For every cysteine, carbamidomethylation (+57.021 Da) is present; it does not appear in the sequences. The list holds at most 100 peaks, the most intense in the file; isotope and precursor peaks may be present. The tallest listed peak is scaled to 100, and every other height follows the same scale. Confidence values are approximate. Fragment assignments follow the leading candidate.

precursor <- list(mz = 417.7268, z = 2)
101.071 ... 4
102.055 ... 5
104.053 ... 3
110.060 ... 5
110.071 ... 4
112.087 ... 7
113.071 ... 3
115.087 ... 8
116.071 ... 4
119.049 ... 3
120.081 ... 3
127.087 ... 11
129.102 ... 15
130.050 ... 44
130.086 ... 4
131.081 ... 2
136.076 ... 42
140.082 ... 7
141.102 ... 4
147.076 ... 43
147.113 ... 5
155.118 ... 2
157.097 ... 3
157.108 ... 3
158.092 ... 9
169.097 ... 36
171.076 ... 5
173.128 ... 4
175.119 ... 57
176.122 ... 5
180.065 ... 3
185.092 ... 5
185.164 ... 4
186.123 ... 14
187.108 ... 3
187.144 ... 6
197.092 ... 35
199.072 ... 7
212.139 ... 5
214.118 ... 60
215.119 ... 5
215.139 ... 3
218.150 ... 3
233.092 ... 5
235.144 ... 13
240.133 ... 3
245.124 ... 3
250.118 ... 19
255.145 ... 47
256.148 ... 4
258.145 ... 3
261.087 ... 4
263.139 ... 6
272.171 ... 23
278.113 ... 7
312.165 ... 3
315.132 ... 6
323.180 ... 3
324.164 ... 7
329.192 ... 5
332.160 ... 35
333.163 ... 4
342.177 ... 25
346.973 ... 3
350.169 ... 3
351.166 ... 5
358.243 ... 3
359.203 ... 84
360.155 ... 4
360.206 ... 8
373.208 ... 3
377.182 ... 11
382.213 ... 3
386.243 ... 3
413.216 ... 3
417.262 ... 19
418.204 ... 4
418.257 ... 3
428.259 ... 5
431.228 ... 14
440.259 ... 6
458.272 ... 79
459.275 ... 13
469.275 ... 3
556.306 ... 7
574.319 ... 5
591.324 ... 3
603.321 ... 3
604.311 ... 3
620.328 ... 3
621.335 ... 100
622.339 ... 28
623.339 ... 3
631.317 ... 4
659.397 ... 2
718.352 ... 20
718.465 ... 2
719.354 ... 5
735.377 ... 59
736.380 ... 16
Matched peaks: y1 +R at 175.119 | y2 +P at 272.171 | y3 +S at 359.203 | y4 +V at 458.272 | y5 +Y at 621.335 | y6 +N at 735.377 | b2 +VN at 214.118 | b3 +Y at 377.182 | y1-H2O at 157.108 | y1-NH3 at 158.092 | y2-NH3 at 255.145 | y3-NH3 at 342.177 | y4-H2O at 440.259 | y5-H2O at 603.321 | y5-NH3 at 604.311 | y6-NH3 at 718.352 | b2-NH3 at 197.092 | b3-NH3 at 360.155 | a2 at 186.123 | SP-CO internal at 157.097 | VS-H2O internal at 169.097 | SP internal at 185.092 | VS internal at 187.108 | YV-CO internal at 235.144 | NY-CO internal at 250.118 | YV internal at 263.139 | NY internal at 278.113 | YVS-H2O internal at 332.160 | YVS internal at 350.169 | immonium R-NH3 at 112.087 | immonium Y at 136.076 | y1 M+1 at 176.122 | b2 M+1 at 215.119 | y2-NH3 M+1 at 256.148 | YVS-H2O internal M+1 at 333.163 | y3 M+1 at 360.206 | y4 M+1 at 459.275 | y5 M+1 at 622.339 | y5 M+2 at 623.339 | y6-NH3 M+1 at 719.354 | y6 M+1 at 736.380
Leading candidate: VNYVSPR
Posterior probability: 99%
Mods: none; Molecular formula: C37H59N11O11; Intensity explained: 72%; Bond coverage: 6 of 6; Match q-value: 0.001; Source protein: Photosystem II CP43 reaction center protein (psbC, P56778); Position in protein: 417-423; Neutral mass: 833.439 Da; Cleavage: one end was not made by the enzyme; Order not fixed by the main ion series: none

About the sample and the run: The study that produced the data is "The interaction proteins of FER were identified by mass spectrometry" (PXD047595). Taxon: Arabidopsis thaliana. Digestion was done with trypsin. Acquisition details: instrument Q Exactive Plus, fragmentation HCD.